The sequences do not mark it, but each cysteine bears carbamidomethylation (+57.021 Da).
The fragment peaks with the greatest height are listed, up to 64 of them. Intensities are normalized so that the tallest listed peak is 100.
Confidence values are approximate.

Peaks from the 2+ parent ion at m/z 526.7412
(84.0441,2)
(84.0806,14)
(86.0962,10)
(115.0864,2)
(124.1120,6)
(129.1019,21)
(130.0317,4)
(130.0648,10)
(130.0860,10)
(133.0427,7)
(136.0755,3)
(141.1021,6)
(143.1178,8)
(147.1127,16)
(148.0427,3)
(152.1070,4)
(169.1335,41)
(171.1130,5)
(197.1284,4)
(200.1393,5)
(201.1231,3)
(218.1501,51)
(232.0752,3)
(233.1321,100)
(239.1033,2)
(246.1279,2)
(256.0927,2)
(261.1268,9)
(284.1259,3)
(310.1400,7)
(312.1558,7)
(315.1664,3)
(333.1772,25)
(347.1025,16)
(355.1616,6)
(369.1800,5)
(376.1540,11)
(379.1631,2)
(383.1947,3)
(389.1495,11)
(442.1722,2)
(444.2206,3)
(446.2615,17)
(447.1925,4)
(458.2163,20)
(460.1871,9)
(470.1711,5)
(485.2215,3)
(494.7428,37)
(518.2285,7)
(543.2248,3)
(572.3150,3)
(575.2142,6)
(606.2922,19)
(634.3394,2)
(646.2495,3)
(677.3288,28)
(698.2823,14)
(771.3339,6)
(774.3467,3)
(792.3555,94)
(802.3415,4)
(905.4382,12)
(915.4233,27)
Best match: M(ox)IDACIDAK (99%)
Modifications: oxidation on M1 | Chemical formula: C42H73N11O16S2 | Precursor mass error: +0.0 ppm | Explained intensity: 73%
Peak identities:
(84.0441,2) ?
(84.0806,14) imm(K-NH3)
(86.0962,10) imm(L/I)
(115.0864,2) ?
(124.1120,6) ?
(129.1019,21) y1-H2O
(130.0317,4) ?
(130.0648,10) ?
(130.0860,10) y1-NH3
(133.0427,7) imm(C(cam))
(136.0755,3) ?
(141.1021,6) ?
(143.1178,8) ?
(147.1127,16) y1
(148.0427,3) ?
(152.1070,4) ?
(169.1335,41) ?
(171.1130,5) ?
(197.1284,4) b2-CH4SO
(200.1393,5) y2-H2O
(201.1231,3) y2-NH3
(218.1501,51) y2
(232.0752,3) int(AC)
(233.1321,100) a2
(239.1033,2) ?
(246.1279,2) ?
(256.0927,2) ?
(261.1268,9) b2
(284.1259,3) ?
(310.1400,7) ?
(312.1558,7) b3-CH4SO
(315.1664,3) y3-H2O
(333.1772,25) y3
(347.1025,16) int(DAC)
(355.1616,6) ?
(369.1800,5) ?
(376.1540,11) b3
(379.1631,2) ?
(383.1947,3) b4-CH4SO
(389.1495,11) int(CID)
(442.1722,2) ?
(444.2206,3) y8-H2O 2+
(446.2615,17) y4
(447.1925,4) b4
(458.2163,20) ?
(460.1871,9) int(IDAC)
(470.1711,5) ?
(485.2215,3) ?
(494.7428,37) precursor-CH4SO 2+
(518.2285,7) precursor-NH3 2+
(543.2248,3) b5-CH4SO
(572.3150,3) ?
(575.2142,6) ?
(606.2922,19) y5
(634.3394,2) ?
(646.2495,3) ?
(677.3288,28) y6
(698.2823,14) ?
(771.3339,6) b7-CH4SO
(774.3467,3) y7-H2O
(792.3555,94) y7
(802.3415,4) ?
(905.4382,12) y8
(915.4233,27) ?

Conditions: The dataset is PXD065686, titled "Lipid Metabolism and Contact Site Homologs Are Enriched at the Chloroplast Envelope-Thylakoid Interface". Sample from Lathyrus oleraceus. Recorded for this sample: material: chloroplast membrane fraction; extract: sucrose gradient membrane fraction, in-gel tryptic digest. The proteins had been digested by trypsin. MS/MS acquired on Orbitrap Eclipse.